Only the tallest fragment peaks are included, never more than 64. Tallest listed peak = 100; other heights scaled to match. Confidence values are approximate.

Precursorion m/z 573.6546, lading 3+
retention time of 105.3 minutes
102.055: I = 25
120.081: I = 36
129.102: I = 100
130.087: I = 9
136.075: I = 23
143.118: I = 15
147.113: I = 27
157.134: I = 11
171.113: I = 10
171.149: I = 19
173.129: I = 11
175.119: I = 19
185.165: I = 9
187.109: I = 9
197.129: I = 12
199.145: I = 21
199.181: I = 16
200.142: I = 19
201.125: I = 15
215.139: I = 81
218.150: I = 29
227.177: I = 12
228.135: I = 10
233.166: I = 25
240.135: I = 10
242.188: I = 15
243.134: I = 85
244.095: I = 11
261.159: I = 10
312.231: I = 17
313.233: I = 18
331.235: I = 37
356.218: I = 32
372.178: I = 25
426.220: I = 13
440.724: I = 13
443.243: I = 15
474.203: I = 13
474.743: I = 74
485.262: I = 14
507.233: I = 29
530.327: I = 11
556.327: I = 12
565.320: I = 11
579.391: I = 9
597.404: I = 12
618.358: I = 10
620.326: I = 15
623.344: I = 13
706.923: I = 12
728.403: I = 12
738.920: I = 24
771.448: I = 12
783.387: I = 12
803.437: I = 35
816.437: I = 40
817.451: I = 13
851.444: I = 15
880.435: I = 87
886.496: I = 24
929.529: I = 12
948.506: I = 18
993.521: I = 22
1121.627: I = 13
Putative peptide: IEELIKLPYLANM[Oxidation]R (confident)
PTMs: oxidation on M13
Chemical formula: C78H131N19O22S
Calculated monoisotopic mass: 1717.9437 Da
Error: -1.0 ppm
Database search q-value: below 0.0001
Measured neutral mass: 1717.942 Da
Interpreted peaks:
ion	m/z
y1	175.119
y4	507.233
y5	620.326
y6	783.387
y7	880.435
y7^2+	440.724
y8	993.521
y9	1121.627
y12^2+	738.920
y13^2+	803.437
b2	243.134
b3	372.178
b4	485.262
y7-CH4SO	816.437
y8-CH4SO	929.529
y12-CH4SO^2+	706.923
a2	215.139
ELI internal	356.218
imm. E	102.055
imm. Y	136.075

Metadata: Protease: trypsin. Setup: Orbitrap Exploris 480, HCD.